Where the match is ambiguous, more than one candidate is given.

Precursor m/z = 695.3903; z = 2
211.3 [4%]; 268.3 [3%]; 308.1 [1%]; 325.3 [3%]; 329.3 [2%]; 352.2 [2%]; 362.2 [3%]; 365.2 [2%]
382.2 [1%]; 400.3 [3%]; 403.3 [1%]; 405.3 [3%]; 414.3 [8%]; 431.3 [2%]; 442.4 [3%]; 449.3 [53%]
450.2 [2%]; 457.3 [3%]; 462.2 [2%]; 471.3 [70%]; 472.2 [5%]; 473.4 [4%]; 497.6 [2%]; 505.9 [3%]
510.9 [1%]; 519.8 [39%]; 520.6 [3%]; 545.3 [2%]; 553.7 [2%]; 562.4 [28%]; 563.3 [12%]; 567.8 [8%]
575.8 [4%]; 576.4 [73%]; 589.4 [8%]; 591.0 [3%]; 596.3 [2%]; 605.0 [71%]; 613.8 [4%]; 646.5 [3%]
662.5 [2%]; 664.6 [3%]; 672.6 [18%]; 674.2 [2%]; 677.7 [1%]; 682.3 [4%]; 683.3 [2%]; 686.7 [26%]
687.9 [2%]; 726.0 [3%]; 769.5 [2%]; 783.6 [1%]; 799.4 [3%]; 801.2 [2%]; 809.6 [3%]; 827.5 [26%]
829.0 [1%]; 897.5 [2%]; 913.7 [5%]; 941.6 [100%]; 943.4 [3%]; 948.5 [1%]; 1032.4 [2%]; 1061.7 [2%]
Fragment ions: 352.2 y3 +LGY | 449.3 y4 +P | 563.3 y5 +N | 442.4 b2 +[TMT6plex]-VL | 589.4 b3 +F | 827.5 b5 +TH | 941.6 b6 +N | 471.3 b6++ | 519.8 b7++ +P | 576.4 b8++ +L | 605.0 b9++ +G | 672.6 b4-H2O | 809.6 b5-H2O | 414.3 a2 | 686.7 prec-H2O++ | 450.2 y4 iso1
Candidate: [TMT6plex]-VLFTHNPLGY
Posterior probability: 0.99
Calculated mass: 1388.7655 Da
Precursor error: +0.4 ppm
Matched intensity: 78%
Protein: dihydropyrimidine dehydrogenase (NADP(+)) (PAPYR_2780, A0ABQ8UP25)
Protein positions: 114-123
Specificity: one end was not made by the enzyme
Stretches of unproven order: V1-L2, T4-H5

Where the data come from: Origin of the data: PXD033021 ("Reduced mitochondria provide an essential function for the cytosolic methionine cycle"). Sample organism: Paratrimastix pyriformis. Sample conditions: material: cells; tmt channels: differential centrifugation subcellular fractions (LOPIT). Protease used: trypsin. Spectra from Orbitrap Fusion, fragmentation method CID. Fragment m/z values are accurate only to about 0.5.